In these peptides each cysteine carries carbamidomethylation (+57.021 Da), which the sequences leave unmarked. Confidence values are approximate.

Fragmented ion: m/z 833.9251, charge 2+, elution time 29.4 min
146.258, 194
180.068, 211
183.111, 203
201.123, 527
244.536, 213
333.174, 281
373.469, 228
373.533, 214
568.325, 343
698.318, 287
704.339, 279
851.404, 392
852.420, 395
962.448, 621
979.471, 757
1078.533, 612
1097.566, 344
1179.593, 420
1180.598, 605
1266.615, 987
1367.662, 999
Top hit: VTVTSTVQFSHFGEK [99%]
Modified residues: none
Matched intensity: 73%
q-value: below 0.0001
From protein: Lipoprotein (FEAC_11280, A0A0D8FV87)
Residues: 205-219
Species: Ferrimicrobium acidiphilum
Observed mass: 1665.836 Da
Peaks accounted for: 183.111 b2-H2O+, 201.123 b2+, 333.174 y3+, 704.339 y6+, 851.404 y7+, 962.448 y8-NH3+, 979.471 y8+, 1078.533 y9+, 1179.593 y10+, 1180.598 y10+ 13C, 1266.615 y11+, 1367.662 y12+

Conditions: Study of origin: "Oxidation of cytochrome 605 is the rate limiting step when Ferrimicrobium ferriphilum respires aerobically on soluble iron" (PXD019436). Organism of origin: Ferrimicrobium acidiphilum DSM 19497. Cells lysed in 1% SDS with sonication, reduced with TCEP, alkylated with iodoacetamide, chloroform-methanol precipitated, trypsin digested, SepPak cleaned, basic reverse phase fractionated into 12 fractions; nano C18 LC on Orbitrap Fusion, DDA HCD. Cleaved with trypsin. The spectra come from Orbitrap Fusion, and fragmentation was by HCD.